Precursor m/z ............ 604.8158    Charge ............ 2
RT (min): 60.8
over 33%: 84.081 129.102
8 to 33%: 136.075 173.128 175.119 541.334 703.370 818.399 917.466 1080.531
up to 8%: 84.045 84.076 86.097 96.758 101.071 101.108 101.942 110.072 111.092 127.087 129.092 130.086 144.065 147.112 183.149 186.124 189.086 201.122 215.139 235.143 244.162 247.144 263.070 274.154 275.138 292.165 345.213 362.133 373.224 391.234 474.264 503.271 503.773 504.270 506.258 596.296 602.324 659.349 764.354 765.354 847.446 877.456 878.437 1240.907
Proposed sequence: KYVDTGAGLER [high, 99%]
PTMs: none
Chemical formula: C52H85N15O18
Calculated monoisotopic mass: 1207.6197 Da
Explained intensity: 51%
Backbone bonds with an ion: 7 of 10
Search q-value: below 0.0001
From protein: Alanine--tRNA ligase (TRIADDRAFT_23916, B3RVT0)
Location: 237-247
Measured neutral mass: 1207.617 Da
Stretches of unproven order: G6-A7, G8-E10
Matched peaks: y1+ (175.119); y4+ (474.264); y6+ (602.324); y7+ (703.370); y8+ (818.399); y9+ (917.466); y10+ (1080.531); b2+ (292.165); b3+ (391.234); b4+ (506.258); b2-H2O+ (274.154); b2-NH3+ (275.138); b3-H2O+ (373.224); a1+ (101.108); p-NH3++ (596.296); E-H2O immonium (84.045); K-NH3 immonium (84.081); L/I immonium (86.097); Y immonium (136.075)

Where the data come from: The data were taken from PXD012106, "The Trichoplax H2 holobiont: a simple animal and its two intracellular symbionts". This one is from Trichoplax sp. H2. Recorded for this sample: material: whole animals. Enzymatic digestion was performed using trypsin. Setup: Q Exactive, HCD.